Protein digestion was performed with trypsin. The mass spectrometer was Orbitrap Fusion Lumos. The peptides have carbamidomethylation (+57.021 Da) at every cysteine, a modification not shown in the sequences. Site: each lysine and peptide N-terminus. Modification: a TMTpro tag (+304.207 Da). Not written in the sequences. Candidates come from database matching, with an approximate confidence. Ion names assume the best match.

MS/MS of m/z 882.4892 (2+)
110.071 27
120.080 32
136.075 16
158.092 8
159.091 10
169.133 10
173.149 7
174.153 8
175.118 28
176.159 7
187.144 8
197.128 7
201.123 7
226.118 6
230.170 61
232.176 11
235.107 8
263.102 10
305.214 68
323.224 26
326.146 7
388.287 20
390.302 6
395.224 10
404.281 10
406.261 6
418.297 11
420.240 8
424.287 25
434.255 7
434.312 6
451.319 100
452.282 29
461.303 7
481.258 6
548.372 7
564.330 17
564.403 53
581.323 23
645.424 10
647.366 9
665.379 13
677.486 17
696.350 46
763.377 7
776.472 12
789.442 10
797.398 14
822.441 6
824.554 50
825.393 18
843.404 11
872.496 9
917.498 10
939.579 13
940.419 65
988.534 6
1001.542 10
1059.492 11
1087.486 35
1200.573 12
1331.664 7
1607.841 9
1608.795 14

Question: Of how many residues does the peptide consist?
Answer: Length: 9 residues.

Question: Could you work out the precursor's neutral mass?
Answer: Applying (m/z − 1.00728) × 2 yields 1762.964 Da.

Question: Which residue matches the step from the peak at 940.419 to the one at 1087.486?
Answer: The separation is 147.067, consistent with phenylalanine (F) at residue mass 147.068.

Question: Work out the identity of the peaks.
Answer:
y1: 451.319
cleaved tag: 305.214
b5: 940.419
y2: 564.403
y4: 824.554
b3: 696.350
b6: 1087.486
F immonium: 120.080
b1: 452.282
a1: 424.287
b2: 581.323
b4: 825.393
y3: 677.486
a4: 797.398
y5: 939.579
b7: 1200.573
a6: 1059.492
int. N(+0.98)F: 263.102
int. N(+0.98)F-CO: 235.107

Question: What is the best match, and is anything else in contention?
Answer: FEDEN(+0.98)FILK
How sure: very strong
Competing matches: nothing close